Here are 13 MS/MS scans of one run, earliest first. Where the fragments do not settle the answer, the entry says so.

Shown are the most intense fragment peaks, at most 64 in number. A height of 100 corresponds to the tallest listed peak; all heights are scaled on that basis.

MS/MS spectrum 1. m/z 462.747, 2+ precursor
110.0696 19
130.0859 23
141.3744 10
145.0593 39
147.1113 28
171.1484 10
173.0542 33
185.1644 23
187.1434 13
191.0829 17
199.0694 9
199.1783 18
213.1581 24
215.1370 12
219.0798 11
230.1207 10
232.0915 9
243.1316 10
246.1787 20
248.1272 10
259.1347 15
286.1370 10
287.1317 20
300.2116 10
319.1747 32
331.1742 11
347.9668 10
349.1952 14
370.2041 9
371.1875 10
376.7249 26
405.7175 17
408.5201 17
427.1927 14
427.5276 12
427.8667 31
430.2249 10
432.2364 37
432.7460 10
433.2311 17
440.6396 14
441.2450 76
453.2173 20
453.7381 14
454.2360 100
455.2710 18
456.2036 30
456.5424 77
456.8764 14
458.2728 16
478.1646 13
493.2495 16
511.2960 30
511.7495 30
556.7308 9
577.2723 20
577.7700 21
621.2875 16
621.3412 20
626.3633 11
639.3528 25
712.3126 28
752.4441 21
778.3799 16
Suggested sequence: [+43.0058]-ELQQHVK - 90%
Mods: carbamylation on the N-terminus | Calculated monoisotopic mass: 923.4825 Da | Order not shown by the fragments: Q4-H5
Fragment annotation: y1 (147.1113) | y2 (246.1787) | y4 (511.2960) | y5 (639.3528) | y6 (752.4441) | y6++ (376.7249) | b1 (173.0542) | b2 (286.1370) | b6 (778.3799) | y1-NH3 (130.0859) | a1 (145.0593) | parent-H2O++ (453.7381) | parent-NH3++ (454.2360) | internal-LQQ (370.2041) | internal-QQHV (493.2495) | H immonium (110.0696)

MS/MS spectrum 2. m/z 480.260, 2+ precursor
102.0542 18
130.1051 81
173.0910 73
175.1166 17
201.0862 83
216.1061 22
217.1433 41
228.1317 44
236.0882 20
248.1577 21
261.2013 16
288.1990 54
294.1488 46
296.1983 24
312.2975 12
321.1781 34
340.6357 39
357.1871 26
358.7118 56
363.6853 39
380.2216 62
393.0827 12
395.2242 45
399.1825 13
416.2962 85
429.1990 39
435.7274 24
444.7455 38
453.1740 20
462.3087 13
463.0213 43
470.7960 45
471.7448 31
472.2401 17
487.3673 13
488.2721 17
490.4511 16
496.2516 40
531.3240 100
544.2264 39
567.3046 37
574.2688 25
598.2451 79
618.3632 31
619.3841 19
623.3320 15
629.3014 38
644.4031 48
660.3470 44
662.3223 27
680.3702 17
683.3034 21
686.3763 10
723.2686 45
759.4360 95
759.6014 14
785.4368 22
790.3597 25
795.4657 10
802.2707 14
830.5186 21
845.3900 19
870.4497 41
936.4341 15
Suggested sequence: AEDLDKLR - 99%
Mods: none | Calculated monoisotopic mass: 958.5084 Da | Order not shown by the fragments: none
Fragment annotation: y1 (175.1166) | y2 (288.1990) | y3 (416.2962) | y4 (531.3240) | y5 (644.4031) | y6 (759.4360) | y6++ (380.2216) | y7++ (444.7455) | b2 (201.0862) | b4 (429.1990) | b5 (544.2264) | a2 (173.0910) | parent-NH3++ (471.7448) | internal-DLDK (472.2401) | E immonium (102.0542)

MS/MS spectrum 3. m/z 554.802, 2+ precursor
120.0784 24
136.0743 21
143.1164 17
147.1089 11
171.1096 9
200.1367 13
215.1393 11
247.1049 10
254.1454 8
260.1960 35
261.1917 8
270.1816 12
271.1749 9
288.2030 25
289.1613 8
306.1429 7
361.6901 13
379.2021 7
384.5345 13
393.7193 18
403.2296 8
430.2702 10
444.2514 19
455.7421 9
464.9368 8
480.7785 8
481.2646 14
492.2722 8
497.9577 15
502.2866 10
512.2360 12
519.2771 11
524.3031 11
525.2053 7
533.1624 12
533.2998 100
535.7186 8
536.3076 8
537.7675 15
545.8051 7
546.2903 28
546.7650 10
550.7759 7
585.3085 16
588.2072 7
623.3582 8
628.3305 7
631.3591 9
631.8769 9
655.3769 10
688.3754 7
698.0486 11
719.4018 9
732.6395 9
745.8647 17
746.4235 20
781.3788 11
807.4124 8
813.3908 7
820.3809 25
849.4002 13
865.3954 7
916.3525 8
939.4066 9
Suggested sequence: none found

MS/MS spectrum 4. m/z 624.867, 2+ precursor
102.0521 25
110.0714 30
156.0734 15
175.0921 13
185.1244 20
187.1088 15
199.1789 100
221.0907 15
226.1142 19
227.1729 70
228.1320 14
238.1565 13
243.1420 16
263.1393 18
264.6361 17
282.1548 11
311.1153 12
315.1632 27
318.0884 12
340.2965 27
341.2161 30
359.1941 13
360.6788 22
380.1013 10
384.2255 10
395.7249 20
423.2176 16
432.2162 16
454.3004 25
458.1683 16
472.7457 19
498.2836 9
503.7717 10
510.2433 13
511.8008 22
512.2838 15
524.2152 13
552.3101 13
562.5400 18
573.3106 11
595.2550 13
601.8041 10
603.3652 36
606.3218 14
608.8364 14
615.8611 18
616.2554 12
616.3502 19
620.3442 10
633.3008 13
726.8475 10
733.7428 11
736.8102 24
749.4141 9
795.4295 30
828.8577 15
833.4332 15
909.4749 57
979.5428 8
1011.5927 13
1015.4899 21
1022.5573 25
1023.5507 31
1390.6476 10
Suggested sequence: LIINSLYK[+43.0058]NK - 20%; alternatively LIINSLYKNK[+43.0058] - 15%; alternatively other - 65%
Localization is not certain.
Fragment annotation under the best match: y6 (795.4295) | y7 (909.4749) | y8 (1022.5573) | b2 (227.1729) | b4 (454.3004) | y2-H2O (243.1420) | a2 (199.1789) | parent-H2O++ (615.8611) | parent-NH3++ (616.3502) | internal-INS (315.1632) | internal-IIN (341.2161)

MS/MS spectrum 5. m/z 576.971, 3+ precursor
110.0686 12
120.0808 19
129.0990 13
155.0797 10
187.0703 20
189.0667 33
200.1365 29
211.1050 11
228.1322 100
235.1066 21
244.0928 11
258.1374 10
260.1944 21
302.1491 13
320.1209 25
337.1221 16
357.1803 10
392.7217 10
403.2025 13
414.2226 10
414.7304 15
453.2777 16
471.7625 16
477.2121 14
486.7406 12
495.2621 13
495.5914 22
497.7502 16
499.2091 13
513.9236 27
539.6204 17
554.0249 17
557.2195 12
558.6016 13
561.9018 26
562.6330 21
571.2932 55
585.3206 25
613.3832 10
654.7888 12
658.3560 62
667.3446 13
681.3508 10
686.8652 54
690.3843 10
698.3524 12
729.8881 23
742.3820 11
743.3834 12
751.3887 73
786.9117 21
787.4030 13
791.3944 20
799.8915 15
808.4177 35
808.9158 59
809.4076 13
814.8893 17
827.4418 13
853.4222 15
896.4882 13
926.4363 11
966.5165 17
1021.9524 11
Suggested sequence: INEGFDLLHSGK[+43.0058]SIR - 30%; alternatively other - 70%
Fragment annotation: y6 (690.3843) | y7 (827.4418) | y7++ (414.2226) | y11++ (658.3560) | y12++ (686.8652) | y13++ (751.3887) | y14++ (808.4177) | b2 (228.1322) | y13-H2O++ (742.3820) | y14-NH3++ (799.8915) | b2-NH3 (211.1050) | a2 (200.1365) | parent-NH3+++ (571.2932) | internal-GFD (320.1209) | H immonium (110.0686) | F immonium (120.0808) | y14++ 13C (808.9158)

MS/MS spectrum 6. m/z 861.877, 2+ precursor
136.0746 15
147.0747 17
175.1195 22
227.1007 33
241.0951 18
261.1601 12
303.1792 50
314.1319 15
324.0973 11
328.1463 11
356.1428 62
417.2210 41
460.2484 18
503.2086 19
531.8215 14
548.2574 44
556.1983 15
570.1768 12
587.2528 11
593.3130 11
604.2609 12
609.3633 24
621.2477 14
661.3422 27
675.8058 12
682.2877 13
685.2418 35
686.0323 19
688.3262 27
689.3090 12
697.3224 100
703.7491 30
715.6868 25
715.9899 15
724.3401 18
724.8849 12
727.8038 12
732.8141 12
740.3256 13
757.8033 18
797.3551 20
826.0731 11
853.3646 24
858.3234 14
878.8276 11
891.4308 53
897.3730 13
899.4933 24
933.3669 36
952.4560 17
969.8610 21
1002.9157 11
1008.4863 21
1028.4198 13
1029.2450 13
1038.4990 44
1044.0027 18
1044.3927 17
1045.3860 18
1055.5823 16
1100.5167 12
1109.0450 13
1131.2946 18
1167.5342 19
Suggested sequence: C[+39.9949]VSPEEFTEIMNQR - 70%; alternatively other - 30%
Fragment annotation: y1 (175.1195) | y2 (303.1792) | y3 (417.2210) | y4 (548.2574) | y5 (661.3422) | y7 (891.4308) | y8 (1038.4990) | y9 (1167.5342) | y11++ (697.3224) | b5 (556.1983) | b6 (685.2418) | b8 (933.3669) | y11-H2O++ (688.3262) | b9-H2O (1044.3927) | parent-NH3++ (853.3646) | internal-PE (227.1007) | internal-SPE (314.1319) | internal-PEE (356.1428) | internal-PEEF (503.2086) | internal-PEEFT (604.2609)

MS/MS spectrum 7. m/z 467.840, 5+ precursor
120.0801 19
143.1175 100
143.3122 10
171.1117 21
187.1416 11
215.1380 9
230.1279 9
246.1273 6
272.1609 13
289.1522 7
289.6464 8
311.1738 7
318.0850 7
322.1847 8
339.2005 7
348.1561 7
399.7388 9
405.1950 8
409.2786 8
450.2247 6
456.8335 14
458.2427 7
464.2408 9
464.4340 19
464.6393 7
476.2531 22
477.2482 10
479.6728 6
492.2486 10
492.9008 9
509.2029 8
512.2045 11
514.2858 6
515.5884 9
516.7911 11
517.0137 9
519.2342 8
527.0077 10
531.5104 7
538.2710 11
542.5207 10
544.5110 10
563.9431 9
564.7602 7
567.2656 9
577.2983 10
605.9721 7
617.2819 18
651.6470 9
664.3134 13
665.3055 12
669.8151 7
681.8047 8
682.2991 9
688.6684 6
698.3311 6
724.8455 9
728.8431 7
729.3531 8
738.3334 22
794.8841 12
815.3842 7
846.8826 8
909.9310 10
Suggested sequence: GITLHPELFSIDNGLLTPTMK and a potassium ion in place of a proton (+37.956 Da), position not fixed by the fragments - 40%; alternatively other - 60%
Fragment annotation: y4 (476.2531) | y5 (577.2983) | y5++ (289.1522) | y12++ (664.3134) | y18+++ (688.6684) | b2 (171.1117) | b3 (272.1609) | b13++ (738.3334) | y4-H2O (458.2427) | y13-H2O++ (728.8431) | b13-H2O++ (729.3531) | a2 (143.1175) | parent-H2O^5 (464.2408) | parent-NH3^5 (464.4340) | F immonium (120.0801) | parent-NH3^5 13C (464.6393)

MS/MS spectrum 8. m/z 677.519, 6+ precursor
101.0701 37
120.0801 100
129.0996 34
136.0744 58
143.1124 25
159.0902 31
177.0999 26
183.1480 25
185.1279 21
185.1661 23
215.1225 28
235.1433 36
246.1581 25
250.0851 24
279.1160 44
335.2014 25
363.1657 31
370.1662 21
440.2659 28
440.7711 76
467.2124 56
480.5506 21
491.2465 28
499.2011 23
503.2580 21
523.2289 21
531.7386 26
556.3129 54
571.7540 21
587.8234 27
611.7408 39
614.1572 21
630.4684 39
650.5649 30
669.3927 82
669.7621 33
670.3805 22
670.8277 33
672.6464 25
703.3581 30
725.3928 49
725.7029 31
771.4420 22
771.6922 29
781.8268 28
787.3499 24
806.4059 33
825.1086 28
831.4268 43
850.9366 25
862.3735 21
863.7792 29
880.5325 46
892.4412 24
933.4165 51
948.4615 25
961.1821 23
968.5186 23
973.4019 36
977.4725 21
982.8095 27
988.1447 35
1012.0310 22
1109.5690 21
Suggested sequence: VMDRPGNYVEPTIVTGLGHDASIAHTETFAPILYVFK selected as M+1 - 55%; alternatively other - 45%
Fragment annotation: y4 (556.3129) | y5 (669.3927) | y5++ (335.2014) | y7++ (440.2659) | y18++ (1012.0310) | b8 (933.4165) | b8++ (467.2124) | b28+++ (988.1447) | F immonium (120.0801) | Y immonium (136.0744) | y7++ 13C (440.7711)

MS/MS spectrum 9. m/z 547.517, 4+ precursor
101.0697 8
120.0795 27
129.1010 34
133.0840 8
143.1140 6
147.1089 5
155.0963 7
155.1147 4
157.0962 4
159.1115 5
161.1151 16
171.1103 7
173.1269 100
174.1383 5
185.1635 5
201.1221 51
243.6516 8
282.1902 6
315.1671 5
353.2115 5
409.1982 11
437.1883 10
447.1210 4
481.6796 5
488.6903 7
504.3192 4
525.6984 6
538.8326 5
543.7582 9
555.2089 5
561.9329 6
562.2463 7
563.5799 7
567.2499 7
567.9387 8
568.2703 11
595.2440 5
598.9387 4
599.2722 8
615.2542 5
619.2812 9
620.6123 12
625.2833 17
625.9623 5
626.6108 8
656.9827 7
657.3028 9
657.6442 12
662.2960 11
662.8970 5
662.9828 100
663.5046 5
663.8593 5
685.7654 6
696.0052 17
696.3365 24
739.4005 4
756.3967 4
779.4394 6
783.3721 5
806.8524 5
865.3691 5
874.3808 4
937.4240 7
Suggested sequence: TVIGDHGDELFSVFGAPFLK, carrying a potassium ion in place of a proton (+37.956 Da) at an undetermined site - 40%; alternatively other - 60%
Fragment annotation: y4 (504.3192) | y7 (779.4394) | y15+++ (567.9387) | y17++ (937.4240) | y17+++ (625.2833) | y18+++ (662.9828) | y19+++ (696.0052) | b2 (201.1221) | b9++ (481.6796) | b15++ (806.8524) | y1-H2O (129.1010) | b4-H2O (353.2115) | a2 (173.1269) | internal-IG (171.1103) | F immonium (120.0795) | y15+++ 13C (568.2703) | y19+++ 13C (696.3365)

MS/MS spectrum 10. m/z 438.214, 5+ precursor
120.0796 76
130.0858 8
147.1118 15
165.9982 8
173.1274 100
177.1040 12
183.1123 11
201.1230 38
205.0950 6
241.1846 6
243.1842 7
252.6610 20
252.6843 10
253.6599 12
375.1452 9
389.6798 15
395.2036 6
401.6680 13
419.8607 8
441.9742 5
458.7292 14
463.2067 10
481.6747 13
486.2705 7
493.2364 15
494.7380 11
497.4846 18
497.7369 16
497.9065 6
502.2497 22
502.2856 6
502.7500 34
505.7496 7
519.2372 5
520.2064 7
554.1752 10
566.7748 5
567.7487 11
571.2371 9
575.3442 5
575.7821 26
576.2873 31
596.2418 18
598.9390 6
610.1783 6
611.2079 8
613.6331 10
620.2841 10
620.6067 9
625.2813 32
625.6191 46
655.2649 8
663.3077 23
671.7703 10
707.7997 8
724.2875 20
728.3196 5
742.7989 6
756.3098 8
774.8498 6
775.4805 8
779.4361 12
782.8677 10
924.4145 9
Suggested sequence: no peptide assigned

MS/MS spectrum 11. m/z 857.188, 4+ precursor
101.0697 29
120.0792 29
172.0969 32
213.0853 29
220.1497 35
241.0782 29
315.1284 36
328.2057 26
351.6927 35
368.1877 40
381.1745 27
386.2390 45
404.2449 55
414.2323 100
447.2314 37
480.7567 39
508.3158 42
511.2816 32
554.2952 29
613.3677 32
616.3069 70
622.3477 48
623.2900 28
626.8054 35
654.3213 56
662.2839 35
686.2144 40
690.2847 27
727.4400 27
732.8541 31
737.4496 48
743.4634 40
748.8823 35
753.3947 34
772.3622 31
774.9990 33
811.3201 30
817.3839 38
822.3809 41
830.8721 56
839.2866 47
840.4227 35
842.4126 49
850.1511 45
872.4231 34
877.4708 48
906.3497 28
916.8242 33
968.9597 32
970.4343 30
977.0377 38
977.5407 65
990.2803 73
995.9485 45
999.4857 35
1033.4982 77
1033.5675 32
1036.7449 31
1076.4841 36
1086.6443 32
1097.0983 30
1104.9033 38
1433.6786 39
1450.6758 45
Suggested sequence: SAAALPSPILNPDIPYNQLFINNEWQDAVSK - 55%; alternatively other - 45%
Fragment annotation: y4 (404.2449) | y9 (1076.4841) | y12 (1450.6758) | y17++ (1033.4982) | b5 (414.2323) | b6 (511.2816) | y4-H2O (386.2390) | Q immonium (101.0697) | F immonium (120.0792)

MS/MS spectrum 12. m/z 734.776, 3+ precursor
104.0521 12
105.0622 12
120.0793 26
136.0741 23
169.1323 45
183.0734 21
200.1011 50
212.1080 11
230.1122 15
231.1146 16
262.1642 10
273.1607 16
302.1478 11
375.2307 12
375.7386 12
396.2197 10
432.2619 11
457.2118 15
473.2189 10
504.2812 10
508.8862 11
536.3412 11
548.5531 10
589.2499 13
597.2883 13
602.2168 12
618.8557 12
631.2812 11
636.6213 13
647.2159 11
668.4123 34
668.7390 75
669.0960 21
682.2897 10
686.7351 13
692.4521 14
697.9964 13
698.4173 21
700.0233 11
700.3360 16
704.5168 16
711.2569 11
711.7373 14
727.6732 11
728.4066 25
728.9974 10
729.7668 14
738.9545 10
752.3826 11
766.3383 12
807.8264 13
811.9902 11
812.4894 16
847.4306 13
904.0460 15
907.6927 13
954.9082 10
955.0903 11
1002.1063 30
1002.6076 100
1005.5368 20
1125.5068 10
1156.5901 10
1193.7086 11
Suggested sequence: AQPVAIFLGIPFAKPPLGPLR - 35%; alternatively other - 65%
Fragment annotation: y7++ (375.2307) | y15++ (811.9902) | y17++ (904.0460) | y19++ (1002.1063) | b2 (200.1011) | b4 (396.2197) | b2-NH3 (183.0734) | F immonium (120.0793) | y15++ 13C (812.4894)

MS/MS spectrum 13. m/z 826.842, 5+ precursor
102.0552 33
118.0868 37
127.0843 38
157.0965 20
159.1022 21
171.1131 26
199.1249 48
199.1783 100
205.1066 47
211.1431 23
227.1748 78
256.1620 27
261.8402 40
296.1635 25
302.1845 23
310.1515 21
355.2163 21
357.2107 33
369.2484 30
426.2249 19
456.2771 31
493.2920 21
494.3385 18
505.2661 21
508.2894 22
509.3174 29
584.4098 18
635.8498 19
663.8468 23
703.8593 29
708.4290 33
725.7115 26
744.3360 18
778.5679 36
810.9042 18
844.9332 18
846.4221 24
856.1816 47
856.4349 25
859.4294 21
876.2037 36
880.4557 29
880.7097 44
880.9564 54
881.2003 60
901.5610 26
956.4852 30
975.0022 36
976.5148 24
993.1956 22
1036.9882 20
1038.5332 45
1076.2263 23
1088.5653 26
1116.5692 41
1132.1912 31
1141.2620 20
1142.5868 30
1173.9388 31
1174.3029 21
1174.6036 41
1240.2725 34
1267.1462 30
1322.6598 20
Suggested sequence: IIALAEPPVIGSTAHQWLGPEFLTMFFFHYMKPLVK selected as M+1 - 90%
Mods: none | Calculated monoisotopic mass: 4128.1773 Da | Taxon: Homo sapiens | Order not shown by the fragments: A3-P7, P8-T13, A14-L18, P20-E21, F22-L23, T24-F28, H29-M31, K32-K36
Fragment annotation: y5 (584.4098) | y8++ (508.2894) | y13++ (844.9332) | y15++ (975.0022) | y17+++ (725.7115) | y18++ (1116.5692) | y23+++ (956.4852) | y29+++ (1141.2620) | b2 (227.1748) | b7 (708.4290) | a2 (199.1783) | internal-TAH (310.1515) | internal-VIGS (357.2107) | internal-IALA (369.2484) | E immonium (102.0552)

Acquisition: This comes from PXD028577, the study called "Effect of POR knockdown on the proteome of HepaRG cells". Sample: Homo sapiens. Proteomic effects of CRISPR/Cas9-mediated POR knockdown in the human hepatic cell line HepaRG were studied. Two independent POR knockdown lines were compared with a vector control line using label-free LC-MS/MS, with three biological replicates each. Sample details: strain: HepaRG; material: differentiated HepaRG cells; genotype: vector control. The proteins underwent trypsin digestion. Data acquired on 6550 iFunnel Q-TOF LC/MS.